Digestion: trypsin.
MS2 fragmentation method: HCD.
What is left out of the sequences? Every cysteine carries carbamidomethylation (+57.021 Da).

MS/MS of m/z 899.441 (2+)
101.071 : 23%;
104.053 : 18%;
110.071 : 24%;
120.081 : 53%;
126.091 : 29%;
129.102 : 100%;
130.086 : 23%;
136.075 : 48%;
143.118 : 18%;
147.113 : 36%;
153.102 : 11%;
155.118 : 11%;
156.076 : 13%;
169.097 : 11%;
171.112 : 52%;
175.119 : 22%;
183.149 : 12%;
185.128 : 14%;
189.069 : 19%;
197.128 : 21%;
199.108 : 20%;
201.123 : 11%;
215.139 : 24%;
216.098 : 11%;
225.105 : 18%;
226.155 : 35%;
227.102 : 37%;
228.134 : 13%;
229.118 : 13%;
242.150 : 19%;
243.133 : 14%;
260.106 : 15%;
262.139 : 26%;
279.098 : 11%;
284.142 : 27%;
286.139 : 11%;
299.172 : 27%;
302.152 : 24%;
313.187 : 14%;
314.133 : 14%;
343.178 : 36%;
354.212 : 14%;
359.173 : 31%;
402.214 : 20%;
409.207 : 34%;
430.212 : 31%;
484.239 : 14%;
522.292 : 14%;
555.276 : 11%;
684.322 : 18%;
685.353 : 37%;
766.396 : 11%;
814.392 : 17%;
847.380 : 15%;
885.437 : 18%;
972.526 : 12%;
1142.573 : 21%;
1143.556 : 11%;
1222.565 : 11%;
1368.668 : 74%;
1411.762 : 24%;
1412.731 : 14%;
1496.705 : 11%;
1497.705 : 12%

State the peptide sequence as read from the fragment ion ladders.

The neutral mass is 1796.867 Da for the 2+ precursor at m/z 899.441.

Stepping through the y ions from the C-terminus, beginning from water plus a proton (19.018):
y1 147.113: +128.095 = K
y2 262.139: +115.026 = D
y3 409.207: +147.068 = F
y4 522.292: +113.085 = L/I
y5 685.353: +163.061 = Y
y6 814.392: +129.039 = E
y7 885.437: +71.045 = A
y 1142.573: +257.136 = possibly A + W, or E + K, or R + T
y 1368.668: +226.095 = possibly E + P
Last y ion to MH+: 429.21 = a gap that this step does not resolve

Start at 1.007 (a proton) and follow the b series from the N-terminus:
b 171.112: +170.105 = possibly A + V, or G + L/I
b 302.152: +131.040 = M
b 359.173: +57.021 = G
b 430.212: +71.039 = A

Combined: (170.105 Da)MGA(226.095 Da)(257.136 Da)AEYLFDK. These steps give only the mass of each gap. Mass does not tell L from I, so L stands for either.

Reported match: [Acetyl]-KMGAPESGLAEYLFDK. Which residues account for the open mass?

170.105: [Acetyl]-K, 170.106 by calculation
226.095: PE, 226.095 by calculation
257.136: SGL, 257.138 by calculation
Calculated mass 1796.865 Da; observed 1796.867 Da.

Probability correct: 0.99
Fragment ions: 104.053 (M immonium), 120.081 (F immonium), 129.102 (y1-H2O), 130.086 (y1-NH3), 136.075 (Y immonium), 143.118 (a1), 147.113 (y1), 169.097 (int. AP), 171.112 (b1), 185.128 (int. LA), 189.069 (int. MG), 199.108 (int. PE-CO), 227.102 (int. PE), 242.150 (int. GLA), 260.106 (int. MGA), 262.139 (y2), 284.142 (b2-H2O), 302.152 (b2), 314.133 (int. PES), 359.173 (b3), 402.214 (a4), 409.207 (y3), 430.212 (b4), 484.239 (int. PESGL), 522.292 (y4), 555.276 (int. PESGLA), 685.353 (y5), 814.392 (y6), 885.437 (y7), 1142.573 (y10), 1368.668 (y12), 1496.705 (y14), 1497.705 (y14 13C)